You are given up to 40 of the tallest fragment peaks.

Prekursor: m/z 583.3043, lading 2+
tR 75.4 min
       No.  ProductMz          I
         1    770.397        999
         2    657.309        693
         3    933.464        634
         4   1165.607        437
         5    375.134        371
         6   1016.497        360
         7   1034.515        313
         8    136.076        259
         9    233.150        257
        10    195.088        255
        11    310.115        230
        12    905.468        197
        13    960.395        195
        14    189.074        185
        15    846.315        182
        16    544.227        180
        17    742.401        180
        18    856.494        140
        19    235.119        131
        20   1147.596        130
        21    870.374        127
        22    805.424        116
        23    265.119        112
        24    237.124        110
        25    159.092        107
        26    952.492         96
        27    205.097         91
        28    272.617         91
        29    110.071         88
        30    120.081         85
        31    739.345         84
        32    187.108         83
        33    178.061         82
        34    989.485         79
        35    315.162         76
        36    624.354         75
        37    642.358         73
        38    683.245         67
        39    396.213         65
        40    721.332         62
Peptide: GHDPHLLYTL
Confidence in the match: 0.99
Alternatives: none in contention
PTMs: none
Bonds covered: 7 of 9
Protein match: Geranylgeranyl transferase type-2 subunit beta (RABGGTB, P53611)
Taxon: Homo sapiens
Observed mass: 1164.594 Da
Stretches of unproven order: G1-H2, P4-H5
Assignments:
  110.071 imm H
  136.076 imm Y
  195.088 b2
  233.150 y2
  235.119 int(PH)
  237.124 int(YT-CO)
  265.119 int(YT)
  272.617 b5++
  310.115 b3
  396.213 y3
  544.227 b5
  624.354 int(PHLLY)
  657.309 b6
  742.401 a7
  770.397 b7
  856.494 y7
  905.468 a8
  933.464 b8
  1016.497 b9-H2O
  1034.515 b9
  1165.607 p

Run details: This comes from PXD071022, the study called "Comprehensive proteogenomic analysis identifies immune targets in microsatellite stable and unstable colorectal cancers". The material is from Homo sapiens. Sample details: material: primary tumor tissue (colon); clinical group: colorectal adenocarcinoma; extract: HLA class I peptides (W6/32 immunoprecipitation). These peptides were analyzed without prior protease digestion. Instrument | Orbitrap Ascend.